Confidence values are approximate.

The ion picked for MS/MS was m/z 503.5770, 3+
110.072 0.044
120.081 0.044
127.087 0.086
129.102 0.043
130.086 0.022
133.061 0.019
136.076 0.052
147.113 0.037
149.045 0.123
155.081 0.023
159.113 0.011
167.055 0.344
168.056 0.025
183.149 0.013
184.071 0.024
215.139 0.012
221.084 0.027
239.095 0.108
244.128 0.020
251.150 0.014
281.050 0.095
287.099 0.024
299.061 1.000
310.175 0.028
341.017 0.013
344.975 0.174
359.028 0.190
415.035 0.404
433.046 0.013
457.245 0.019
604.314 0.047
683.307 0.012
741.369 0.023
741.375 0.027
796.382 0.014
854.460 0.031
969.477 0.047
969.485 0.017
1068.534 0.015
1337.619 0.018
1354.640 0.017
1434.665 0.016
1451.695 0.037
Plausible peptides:
1) GPND[Carbamidomethyl]VDLHFFYK | 0.70
2) anything else | 0.30
Measured neutral mass: 1507.709 Da
What each peak is:
110.07: Imm-H
120.08: Imm-F
127.09: a_2
129.10: y_1-H2O
130.09: y_1-NH3
136.08: Imm-Y
147.11: y_1
155.08: b_2
310.18: y_2
457.25: y_3
604.31: y_4
741.37: y_5
854.46: y_6
969.49: y_7
1337.62: y_10-NH3
1354.64: y_10
1434.67: y_11-NH3
1451.70: y_11

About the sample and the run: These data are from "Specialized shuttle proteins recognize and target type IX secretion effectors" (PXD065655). The sample was obtained from Flavobacterium johnsoniae. enzyme=trypsin. The data come from Q Exactive Plus. Fragments with a clear isotope pattern were recalculated as singly charged ions.